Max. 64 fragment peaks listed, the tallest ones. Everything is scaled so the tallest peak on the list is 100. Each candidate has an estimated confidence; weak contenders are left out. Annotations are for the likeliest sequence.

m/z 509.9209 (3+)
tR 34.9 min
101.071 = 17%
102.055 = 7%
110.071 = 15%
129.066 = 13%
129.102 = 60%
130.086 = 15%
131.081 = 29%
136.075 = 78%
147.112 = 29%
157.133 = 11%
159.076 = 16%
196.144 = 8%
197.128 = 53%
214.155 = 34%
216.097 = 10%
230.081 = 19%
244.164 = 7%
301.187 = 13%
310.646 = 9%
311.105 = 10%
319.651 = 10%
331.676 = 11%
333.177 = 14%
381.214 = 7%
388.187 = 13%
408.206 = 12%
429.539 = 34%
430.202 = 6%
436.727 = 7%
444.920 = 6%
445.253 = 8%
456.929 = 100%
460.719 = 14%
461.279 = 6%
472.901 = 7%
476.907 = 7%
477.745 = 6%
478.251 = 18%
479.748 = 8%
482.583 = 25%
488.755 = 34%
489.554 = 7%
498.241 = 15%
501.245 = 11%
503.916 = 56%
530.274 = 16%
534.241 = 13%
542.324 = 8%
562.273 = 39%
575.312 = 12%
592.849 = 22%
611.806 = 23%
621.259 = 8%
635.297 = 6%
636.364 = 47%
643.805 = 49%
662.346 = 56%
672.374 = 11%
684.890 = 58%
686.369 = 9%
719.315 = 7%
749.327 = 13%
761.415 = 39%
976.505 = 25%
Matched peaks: 147.112 is y1, 333.177 is y3, 575.312 is y5, 662.346 is y6, 331.676 is y6++, 761.415 is y7, 381.214 is y7++, 976.505 is y9, 488.755 is y9++, 562.273 is y10++, 643.805 is y11++, 429.539 is y11+++, 129.102 is y1-H2O, 130.086 is y1-NH3, 436.727 is y8-NH3++, 479.748 is y9-H2O++, 530.274 is y10-CH4SO++, 611.806 is y11-CH4SO++, 635.297 is y11-NH3++, 388.187 is b3-NH3, 534.241 is b4-H2O, 749.327 is b6-H2O, 101.071 is a1, 214.155 is a2, 503.916 is prec-H2O+++, 216.097 is internal-SQ, 311.105 is internal-YM(+15.99), 102.055 is Imm-E, 136.075 is Imm-Y
First choice: QIYM(+15.99)SQVSNKGEK (99%)
Elemental formula: C64H106N18O23S | Calculated mass: 1526.7399 Da | Error: +0.6 ppm

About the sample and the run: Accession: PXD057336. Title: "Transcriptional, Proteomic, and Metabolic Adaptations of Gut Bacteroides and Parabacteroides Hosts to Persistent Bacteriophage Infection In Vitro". The enzyme used for digestion was trypsin. Instrument and fragmentation method: Orbitrap Exploris 480, HCD.